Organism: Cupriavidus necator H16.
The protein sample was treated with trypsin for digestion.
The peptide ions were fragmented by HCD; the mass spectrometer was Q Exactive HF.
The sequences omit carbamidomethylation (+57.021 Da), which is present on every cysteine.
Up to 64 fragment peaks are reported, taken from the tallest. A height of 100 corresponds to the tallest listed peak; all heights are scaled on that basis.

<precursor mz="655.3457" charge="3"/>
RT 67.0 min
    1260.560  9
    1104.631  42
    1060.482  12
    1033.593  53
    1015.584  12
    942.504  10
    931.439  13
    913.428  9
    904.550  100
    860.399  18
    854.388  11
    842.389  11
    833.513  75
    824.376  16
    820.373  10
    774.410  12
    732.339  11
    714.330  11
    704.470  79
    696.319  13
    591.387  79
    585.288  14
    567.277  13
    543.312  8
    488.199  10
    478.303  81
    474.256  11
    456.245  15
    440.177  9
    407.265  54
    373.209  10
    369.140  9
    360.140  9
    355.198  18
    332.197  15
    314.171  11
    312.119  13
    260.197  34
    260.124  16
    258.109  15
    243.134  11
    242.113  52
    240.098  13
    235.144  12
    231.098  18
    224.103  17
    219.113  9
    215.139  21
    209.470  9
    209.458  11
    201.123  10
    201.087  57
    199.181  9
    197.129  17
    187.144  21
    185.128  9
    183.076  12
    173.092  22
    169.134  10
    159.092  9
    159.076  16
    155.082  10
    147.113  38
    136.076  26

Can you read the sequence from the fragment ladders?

Precursor record: m/z 655.3457 | charge 3+ | neutral mass 1963.015 Da.

y series, C-terminal residue first, counted from water plus a proton (19.018):
y1 147.113: +128.095 = K
y2 260.197: +113.084 = L/I
y3 407.265: +147.068 = F
y4 478.303: +71.038 = A
y5 591.387: +113.084 = L/I
y6 704.470: +113.083 = L/I
y7 833.513: +129.043 = E
y8 904.550: +71.037 = A
y9 1033.593: +129.043 = E
y10 1104.631: +71.038 = A
From the last y ion up to MH+: 859.39 = a stretch that the mass alone does not identify

b ladder as read from the N-terminus, with a proton (1.007) as the base:
b2 159.076: +158.069 = a gap, perhaps A + S, or G + T
b3 260.124: +101.048 = T
b4 373.209: +113.085 = L/I
b5 474.256: +101.047 = T
b7 732.339: +258.083 = a gap consistent with E + E
b8 860.399: +128.060 = Q
b9 931.439: +71.040 = A
b10 1060.482: +129.043 = E
b12 1260.560: +200.078 = a gap, perhaps A + E

Together the steps give <gap 158.069>TLT<gap 258.083>QAEAELLAFLK, with each open stretch written as its mass. Any L could be I.

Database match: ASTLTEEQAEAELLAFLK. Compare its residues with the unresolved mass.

Gap 158.069 -> AS (158.069)
Gap 258.083 -> EE (258.085)
Whole peptide: calculated 1963.015 Da, measured 1963.015.

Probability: 0.99
Peak annotations:
147.11,y1 +K
260.20,y2 +L
407.27,y3 +F
478.30,y4 +A
591.39,y5 +L
704.47,y6 +L
833.51,y7 +E
904.55,y8 +A
1033.59,y9 +E
1104.63,y10 +A
159.08,b2 +AS
260.12,b3 +T
373.21,b4 +L
474.26,b5 +T
732.34,b7 +EE
860.40,b8 +Q
931.44,b9 +A
1060.48,b10 +E
1260.56,b12 +AE
1015.58,y9-H2O
242.11,b3-H2O
355.20,b4-H2O
456.25,b5-H2O
585.29,b6-H2O
714.33,b7-H2O
842.39,b8-H2O
913.43,b9-H2O
173.09,int. AE-CO
183.08,int. AE-H2O
185.13,int. LA
187.14,int. TL-CO
197.13,int. TL-H2O
201.09,int. AE
215.14,int. TL
219.11,int. AF
231.10,int. TE
240.10,int. EQ-H2O
243.13,int. EL
258.11,int. EQ
314.17,int. AEL
332.20,int. LAF
360.14,int. TEE
488.20,int. TEEQ